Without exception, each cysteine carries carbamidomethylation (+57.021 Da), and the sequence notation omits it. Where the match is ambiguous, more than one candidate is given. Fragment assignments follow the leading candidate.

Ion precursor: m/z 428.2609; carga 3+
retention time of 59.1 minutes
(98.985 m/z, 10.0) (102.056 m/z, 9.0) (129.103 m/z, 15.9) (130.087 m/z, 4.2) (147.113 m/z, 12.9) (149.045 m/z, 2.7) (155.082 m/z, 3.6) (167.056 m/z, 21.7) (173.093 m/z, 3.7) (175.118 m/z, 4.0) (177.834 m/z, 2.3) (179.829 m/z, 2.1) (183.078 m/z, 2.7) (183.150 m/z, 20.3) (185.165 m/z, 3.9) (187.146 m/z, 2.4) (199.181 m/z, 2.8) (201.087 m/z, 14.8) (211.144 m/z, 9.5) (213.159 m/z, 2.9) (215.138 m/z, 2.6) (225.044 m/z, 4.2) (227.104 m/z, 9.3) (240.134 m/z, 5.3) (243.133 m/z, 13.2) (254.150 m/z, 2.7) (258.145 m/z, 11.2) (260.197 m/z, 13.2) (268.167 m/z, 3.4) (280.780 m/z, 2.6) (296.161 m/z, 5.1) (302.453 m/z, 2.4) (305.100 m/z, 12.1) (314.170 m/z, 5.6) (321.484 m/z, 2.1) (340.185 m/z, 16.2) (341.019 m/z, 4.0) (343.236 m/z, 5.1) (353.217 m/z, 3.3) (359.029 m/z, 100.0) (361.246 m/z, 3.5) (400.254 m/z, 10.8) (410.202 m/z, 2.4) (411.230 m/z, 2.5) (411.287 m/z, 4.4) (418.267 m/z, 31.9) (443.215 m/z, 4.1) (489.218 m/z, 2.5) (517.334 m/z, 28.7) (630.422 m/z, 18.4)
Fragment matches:
- 102.056: a1
- 129.103: y1-H2O
- 130.087: y1-NH3
- 147.113: y1
- 173.093: a2
- 183.078: b2-H2O
- 201.087: b2
- 240.134: internal VGT-H2O
- 258.145: internal VGT
- 260.197: y2
- 296.161: b3-H2O
- 314.170: b3
- 340.185: internal LEP
- 343.236: y3-H2O
- 361.246: y3
- 400.254: y4-H2O
- 418.267: y4
- 443.215: b4
- 517.334: y5
- 630.422: y6
Assignment: EALEPLLVGTLK [99%]
Intensity explained: 46% | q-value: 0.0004 | Source protein: Cytochrome b5 heme-binding domain-containing protein (SMACR_06333, A0A8S9A207) | Position in protein: 67-78 | Observed mass: 1281.761 Da | Residues the ladder does not order: E1-A2, P5-L6

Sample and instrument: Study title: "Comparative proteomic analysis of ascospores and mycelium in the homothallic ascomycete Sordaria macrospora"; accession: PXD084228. This sample is of Sordaria macrospora origin. Conditions of this sample: genotype: wild type; medium: SWG medium. Protease: trypsin. How were the spectra acquired? On Q Exactive HF, using HCD.